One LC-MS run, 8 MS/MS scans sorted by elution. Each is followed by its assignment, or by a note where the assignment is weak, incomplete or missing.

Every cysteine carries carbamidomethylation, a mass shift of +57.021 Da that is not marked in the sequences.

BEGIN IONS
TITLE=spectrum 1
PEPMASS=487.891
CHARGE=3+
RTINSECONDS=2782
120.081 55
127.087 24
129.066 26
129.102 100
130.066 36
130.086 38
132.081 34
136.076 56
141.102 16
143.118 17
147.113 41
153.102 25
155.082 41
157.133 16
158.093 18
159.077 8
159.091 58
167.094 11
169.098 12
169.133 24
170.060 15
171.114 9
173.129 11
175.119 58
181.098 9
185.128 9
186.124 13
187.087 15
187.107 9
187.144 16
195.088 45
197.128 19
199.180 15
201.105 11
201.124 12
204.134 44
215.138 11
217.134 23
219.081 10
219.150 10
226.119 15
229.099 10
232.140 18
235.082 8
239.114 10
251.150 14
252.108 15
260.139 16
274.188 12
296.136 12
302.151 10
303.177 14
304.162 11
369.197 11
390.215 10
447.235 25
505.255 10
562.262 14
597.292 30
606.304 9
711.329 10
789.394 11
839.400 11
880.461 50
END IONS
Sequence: TWGHTM(+15.99)AVDGWGK
Chance of being right: 90%
Alternatives: n/a
Source protein: Carbon-nitrogen hydrolase (PMI3637, B4EX36)
Protein's organism: Proteus mirabilis
Neutral mass: 1460.651 Da
Peak assignments:
129.102,y1-H2O
130.086,y1-NH3
147.113,y1
159.091,immonium W
186.124,y2-H2O
187.107,y2-NH3
204.134,y2
260.139,a2
390.215,y3
447.235,y4
562.262,y5

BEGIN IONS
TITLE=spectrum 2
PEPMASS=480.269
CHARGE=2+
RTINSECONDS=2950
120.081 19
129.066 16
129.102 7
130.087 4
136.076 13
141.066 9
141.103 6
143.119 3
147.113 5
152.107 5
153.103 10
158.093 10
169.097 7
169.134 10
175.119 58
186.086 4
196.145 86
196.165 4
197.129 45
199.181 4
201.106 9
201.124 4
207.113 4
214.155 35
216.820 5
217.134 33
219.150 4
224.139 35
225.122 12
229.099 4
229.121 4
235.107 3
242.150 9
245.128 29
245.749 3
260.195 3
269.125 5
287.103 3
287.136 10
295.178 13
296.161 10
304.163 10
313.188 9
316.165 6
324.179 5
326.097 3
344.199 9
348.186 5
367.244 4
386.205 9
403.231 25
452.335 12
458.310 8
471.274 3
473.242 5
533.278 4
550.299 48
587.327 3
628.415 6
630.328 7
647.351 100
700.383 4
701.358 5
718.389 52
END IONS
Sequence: QLAPFVER
Chance of being right: 99%
Alternatives: n/a
Source protein: Chaperone protein HtpG (htpG, B4F1Q3)
Protein's organism: Proteus mirabilis
Neutral mass: 958.523 Da
Peak assignments:
120.081,immonium F
141.103,AP-CO internal
158.093,y1-NH3
169.097,AP internal
175.119,y1
214.155,a2
217.134,PF-CO internal
224.139,b2-H2O
225.122,b2-NH3
242.150,b2
245.128,PF internal
287.136,y2-NH3
295.178,b3-H2O
296.161,b3-NH3
304.163,y2
313.188,b3
316.165,APF internal
324.179,y5²⁺
344.199,PFV internal
386.205,y3-NH3
403.231,y3
473.242,PFVE internal
533.278,y4-NH3
550.299,y4
630.328,y5-NH3
647.351,y5
700.383,y6-H2O
701.358,y6-NH3
718.389,y6

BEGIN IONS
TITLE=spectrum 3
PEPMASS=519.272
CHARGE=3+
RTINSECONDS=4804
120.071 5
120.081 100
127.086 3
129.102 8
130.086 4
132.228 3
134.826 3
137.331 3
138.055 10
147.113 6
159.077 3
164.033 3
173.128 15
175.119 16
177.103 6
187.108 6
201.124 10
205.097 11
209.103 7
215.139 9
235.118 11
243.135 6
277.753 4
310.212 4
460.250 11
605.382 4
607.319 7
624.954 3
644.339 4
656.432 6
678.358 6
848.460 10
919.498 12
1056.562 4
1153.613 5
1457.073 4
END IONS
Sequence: FGTPPHAGLAFGLDR
Chance of being right: 99%
Alternatives: n/a
Source protein: Aspartate--tRNA ligase (aspS, B4ETP3)
Protein's organism: Proteus mirabilis
Neutral mass: 1554.794 Da
Peak assignments:
120.081,immonium F
159.077,GT internal
175.119,y1
177.103,a2
205.097,b2
209.103,HA internal
235.118,PH internal
460.250,y4
607.319,y5
678.358,y6
848.460,y8
919.498,y9
1056.562,y10
1153.613,y11

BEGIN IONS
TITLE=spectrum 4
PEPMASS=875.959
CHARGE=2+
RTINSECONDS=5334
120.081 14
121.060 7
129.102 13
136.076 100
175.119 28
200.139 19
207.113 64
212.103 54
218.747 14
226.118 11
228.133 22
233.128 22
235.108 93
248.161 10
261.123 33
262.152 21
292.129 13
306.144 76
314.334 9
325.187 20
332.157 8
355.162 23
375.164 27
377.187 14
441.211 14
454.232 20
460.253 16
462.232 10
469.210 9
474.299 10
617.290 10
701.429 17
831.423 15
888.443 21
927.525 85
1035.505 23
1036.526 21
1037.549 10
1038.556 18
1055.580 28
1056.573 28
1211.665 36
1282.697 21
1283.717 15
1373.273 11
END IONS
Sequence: YAAYAGVQPEQVLVSR
Chance of being right: 99%
Alternatives: n/a
Source protein: Histidinol-phosphate aminotransferase (hisC, B4ET02)
Protein's organism: Proteus mirabilis
Neutral mass: 1749.903 Da
Peak assignments:
136.076,immonium Y
175.119,y1
200.139,VQ-CO internal
207.113,a2
226.118,QP internal
228.133,VQ internal
235.108,b2
262.152,y2
292.129,YAG internal
306.144,b3
325.187,VQP internal
355.162,QPE internal
441.211,a4
454.232,VQPE internal
469.210,b4
474.299,y4
701.429,y6
927.525,y8
1038.556,y9-NH3
1055.580,y9
1211.665,y11
1282.697,y12
Probable second peptide in the scan: YPNIEVFGPQETQTK, 2+, precursor 875.94. Ions: y2 248.161, b2 261.123, b3 375.164, b5 617.290, y7 831.423, y8 888.443, y9 1035.505

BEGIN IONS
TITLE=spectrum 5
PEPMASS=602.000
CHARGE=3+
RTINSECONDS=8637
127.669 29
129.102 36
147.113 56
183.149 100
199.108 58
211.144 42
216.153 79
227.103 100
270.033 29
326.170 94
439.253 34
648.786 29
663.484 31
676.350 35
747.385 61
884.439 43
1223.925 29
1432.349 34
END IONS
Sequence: IPPEVLASLHAIEESAK
Chance of being right: 90%
Alternatives: n/a
Source protein: Lon protease (lon, B4EU55)
Protein's organism: Proteus mirabilis
Neutral mass: 1802.978 Da
Peak assignments:
129.102,y1-H2O
147.113,y1
183.149,a2
211.144,b2
326.170,PEV internal
439.253,PEVL internal
676.350,y6
747.385,y7
884.439,y8

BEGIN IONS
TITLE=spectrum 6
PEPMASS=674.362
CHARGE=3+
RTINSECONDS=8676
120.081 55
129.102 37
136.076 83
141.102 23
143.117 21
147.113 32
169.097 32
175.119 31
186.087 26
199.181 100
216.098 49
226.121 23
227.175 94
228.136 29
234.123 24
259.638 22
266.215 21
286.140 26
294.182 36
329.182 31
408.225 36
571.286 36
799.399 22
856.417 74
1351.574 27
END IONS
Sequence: ILINTPASQGGIGDLYNFK
Chance of being right: 90%
Alternatives: n/a
Source protein: Aldehyde-alcohol dehydrogenase (adhE, B4EXR9)
Protein's organism: Proteus mirabilis
Neutral mass: 2020.064 Da
Peak assignments:
120.081,immonium F
129.102,y1-H2O
136.076,immonium Y
141.102,PA-CO internal
147.113,y1
169.097,PA internal
186.087,QG internal
199.181,a2
216.098,NT internal
227.175,b2
228.136,IN internal
286.140,IGD internal
294.182,y2
329.182,INT internal
408.225,y3
571.286,y4
799.399,y6
856.417,y7

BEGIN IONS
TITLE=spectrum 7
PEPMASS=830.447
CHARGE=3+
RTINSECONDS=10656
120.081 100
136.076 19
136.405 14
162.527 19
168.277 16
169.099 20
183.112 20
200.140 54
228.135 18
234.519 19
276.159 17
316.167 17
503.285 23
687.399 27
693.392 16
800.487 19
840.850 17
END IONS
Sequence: NIYTGPTAPAFLTDNLLAILNEK
Chance of being right: 60%
Alternatives: something else (40%)
Neutral mass: 2488.319 Da
Peak assignments:
120.081,immonium F
136.076,immonium Y
169.099,AP internal
200.140,a2
228.135,b2
276.159,y2
316.167,PAF internal
503.285,y4
687.399,y6
800.487,y7

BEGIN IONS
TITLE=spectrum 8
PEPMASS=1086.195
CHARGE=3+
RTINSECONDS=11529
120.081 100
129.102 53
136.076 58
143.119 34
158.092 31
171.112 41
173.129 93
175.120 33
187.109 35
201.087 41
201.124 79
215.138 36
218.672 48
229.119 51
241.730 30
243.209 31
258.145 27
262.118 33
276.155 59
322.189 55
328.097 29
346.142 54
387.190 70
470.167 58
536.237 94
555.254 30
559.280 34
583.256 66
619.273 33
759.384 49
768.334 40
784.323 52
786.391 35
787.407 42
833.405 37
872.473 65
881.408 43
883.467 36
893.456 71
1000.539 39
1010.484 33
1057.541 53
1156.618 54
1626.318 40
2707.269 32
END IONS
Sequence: SISKDDILNAVAEMSVM(+15.99)DVVELITMMEEK
Chance of being right: 40%
Alternatives: SISKDDILNAVAEM(+15.99)SVMDVVELITMMEEK (30%); SISKDDILNAVAEMSVMDVVELITM(+15.99)MEEK (20%)
Same sequence; the site is what is uncertain.
Source protein: Large ribosomal subunit protein bL12 (rplL, B4EYV0)
Protein's organism: Proteus mirabilis
Neutral mass: 3255.563 Da
Peak assignments (first sequence):
129.102,y1-H2O
173.129,a2
201.124,b2
258.145,y2-H2O
276.155,y2
387.190,y3-H2O
536.237,y4
759.384,b7
768.334,y6
833.405,y14-NH3²⁺
872.473,b8
881.408,y7
1057.541,b10
1156.618,b11

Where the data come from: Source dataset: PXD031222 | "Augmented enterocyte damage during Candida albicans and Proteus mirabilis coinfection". Organisms in this study: Candida albicans and Proteus mirabilis HI4320. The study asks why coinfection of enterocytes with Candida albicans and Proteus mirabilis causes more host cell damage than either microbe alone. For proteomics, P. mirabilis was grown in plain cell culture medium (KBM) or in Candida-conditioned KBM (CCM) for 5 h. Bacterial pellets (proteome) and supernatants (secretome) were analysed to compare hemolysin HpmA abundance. Recorded for this sample: strain: HI4320; medium: KBM cell culture medium; treatment: none (unconditioned medium); time: 5 h. Protein digestion was performed with trypsin. MS used: Q Exactive HF.